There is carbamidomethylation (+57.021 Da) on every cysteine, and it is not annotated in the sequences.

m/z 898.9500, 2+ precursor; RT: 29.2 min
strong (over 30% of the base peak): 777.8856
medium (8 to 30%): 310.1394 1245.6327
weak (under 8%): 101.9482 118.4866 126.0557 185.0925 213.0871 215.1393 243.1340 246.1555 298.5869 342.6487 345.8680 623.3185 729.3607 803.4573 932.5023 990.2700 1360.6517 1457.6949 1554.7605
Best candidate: ELPPDPSEETLTIEAR
Posterior probability: 90%
Modified residues: none
Formula: C77H125N19O30
Matched intensity: 95%
Protein match: Selenoprotein N (SELENON, Q9NZV5)
Location: 146-161
Cleavage: one end was not made by the enzyme
What each peak is:
185.0925 internal PS
213.0871 internal PD
215.1393 a2
243.1340 b2
246.1555 y2
310.1394 internal PPD
623.3185 y11++
729.3607 y13++
777.8856 y14++
803.4573 y7
932.5023 y8
1245.6327 y11
1360.6517 y12
1457.6949 y13
1554.7605 y14

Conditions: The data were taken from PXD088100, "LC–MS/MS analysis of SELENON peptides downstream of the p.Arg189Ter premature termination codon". The sample comes from Homo sapiens. Conditions of this sample: strain: HEK293; material: cultured cells; genotype: expressing wild-type SELENON (FLAG-tagged); treatment: sodium selenite; dose: 1 µM; extract: whole-cell lysate, gel-separated. Digestion enzyme: trypsin. MS2 spectra: HCD, acquired on Q Exactive.